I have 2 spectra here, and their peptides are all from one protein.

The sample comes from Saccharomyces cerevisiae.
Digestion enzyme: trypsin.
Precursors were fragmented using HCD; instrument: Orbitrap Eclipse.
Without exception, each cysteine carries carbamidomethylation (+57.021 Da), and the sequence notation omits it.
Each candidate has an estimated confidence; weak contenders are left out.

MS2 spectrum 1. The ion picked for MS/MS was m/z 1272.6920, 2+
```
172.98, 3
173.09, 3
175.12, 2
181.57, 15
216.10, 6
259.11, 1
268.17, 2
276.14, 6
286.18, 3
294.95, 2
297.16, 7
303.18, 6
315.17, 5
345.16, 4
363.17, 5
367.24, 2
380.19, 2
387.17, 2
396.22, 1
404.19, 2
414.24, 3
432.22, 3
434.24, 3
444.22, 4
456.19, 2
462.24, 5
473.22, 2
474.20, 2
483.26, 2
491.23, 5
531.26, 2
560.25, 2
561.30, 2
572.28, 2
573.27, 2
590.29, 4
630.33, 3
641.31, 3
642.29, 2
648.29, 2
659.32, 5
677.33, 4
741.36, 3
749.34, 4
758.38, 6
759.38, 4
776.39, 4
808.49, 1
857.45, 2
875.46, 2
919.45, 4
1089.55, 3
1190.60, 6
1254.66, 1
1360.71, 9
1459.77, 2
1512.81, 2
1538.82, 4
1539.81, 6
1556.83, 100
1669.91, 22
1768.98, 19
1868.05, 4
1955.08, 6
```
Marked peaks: 175.12: y1, 216.10: internal-SQ, 268.17: internal-SVV-H2O, 276.14: internal-QF, 286.18: internal-SVV, 297.16: b3-H2O, 303.18: y2, 315.17: b3, 345.16: internal-SQF-H2O, 363.17: internal-SQF, 367.24: internal-IPVG, 404.19: internal-QFQ, 414.24: internal-QSVV, 432.22: y3, 434.24: a4, 444.22: b4-H2O, 462.24: b4, 491.23: internal-SQFQ, 572.28: b5-H2O, 573.27: b5-NH3, 590.29: b5, 648.29: y5, 659.32: b6-H2O, 677.33: b6, 749.34: y6, 758.38: b7-H2O, 776.39: b7, 857.45: b8-H2O, 875.46: b8, 919.45: y7, 1089.55: y8, 1190.60: y9, 1360.71: y11, 1459.77: y12, 1538.82: y13-H2O, 1539.81: y13-NH3, 1556.83: y13, 1669.91: y14, 1768.98: y15, 1868.05: y16, 1955.08: y17
Rank 1: VSQFQSVVIPVGITK[Acetyl]K[Acetyl]TSEEQR (prob. 90%)

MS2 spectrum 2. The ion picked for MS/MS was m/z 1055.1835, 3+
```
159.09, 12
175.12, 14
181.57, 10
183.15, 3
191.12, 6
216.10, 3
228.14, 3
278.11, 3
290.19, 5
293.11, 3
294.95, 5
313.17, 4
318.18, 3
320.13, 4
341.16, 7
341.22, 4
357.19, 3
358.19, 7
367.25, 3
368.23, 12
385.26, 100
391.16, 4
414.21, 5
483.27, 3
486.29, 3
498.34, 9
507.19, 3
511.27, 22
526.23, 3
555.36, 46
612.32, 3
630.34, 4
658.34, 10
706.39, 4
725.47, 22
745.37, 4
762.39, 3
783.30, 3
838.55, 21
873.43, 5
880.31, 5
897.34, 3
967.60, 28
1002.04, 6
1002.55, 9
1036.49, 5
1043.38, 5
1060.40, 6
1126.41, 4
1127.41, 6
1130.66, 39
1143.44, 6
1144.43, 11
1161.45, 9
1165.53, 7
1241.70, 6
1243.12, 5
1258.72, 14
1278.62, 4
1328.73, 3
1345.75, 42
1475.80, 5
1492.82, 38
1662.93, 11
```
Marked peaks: 159.09: imm(W), 175.12: y1, 191.12: a2, 216.10: internal-SQ, 228.14: internal-K[Acetyl]G, 278.11: internal-YN, 290.19: internal-K[Acetyl]F-CO, 293.11: internal-YE, 318.18: internal-K[Acetyl]F, 320.13: internal-FGD, 341.16: internal-PGW, 341.22: internal-LK[Acetyl]G, 357.19: internal-WK[Acetyl], 367.25: y3-H2O, 368.23: y3-NH3, 385.26: y3, 391.16: b4, 414.21: internal-GWK[Acetyl], 498.34: y4, 507.19: internal-YNDN, 511.27: internal-PGWK[Acetyl], 526.23: internal-FSQY, 555.36: y5, 658.34: internal-PGWK[Acetyl]F, 725.47: y6, 745.37: internal-PGWK[Acetyl]FS, 783.30: b7, 838.55: y7, 880.31: b8-NH3, 897.34: b8, 967.60: y8, 1002.04: y16++, 1002.55: y16++ isotope, 1043.38: b9-NH3, 1060.40: b9, 1130.66: y9, 1143.44: b10-H2O, 1144.43: b10-NH3, 1161.45: b10, 1241.70: y10-NH3, 1258.72: y10, 1328.73: y11-NH3, 1345.75: y11, 1475.80: y12-NH3, 1492.82: y12, 1662.93: y13
Rank 1: AFGDYNDNYTPGWK[Acetyl]FSQYELK[Acetyl]GIPIR (prob. 90%)

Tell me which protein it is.
Putative proline--tRNA ligase YHR020W (YHR020W, P38708).

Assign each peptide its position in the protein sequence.
VSQFQSVVIPVGITKKTSEEQR (471-492), AFGDYNDNYTPGWKFSQYELKGIPIR (513-538).

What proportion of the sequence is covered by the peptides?
7%, that is 48 of 688 residues.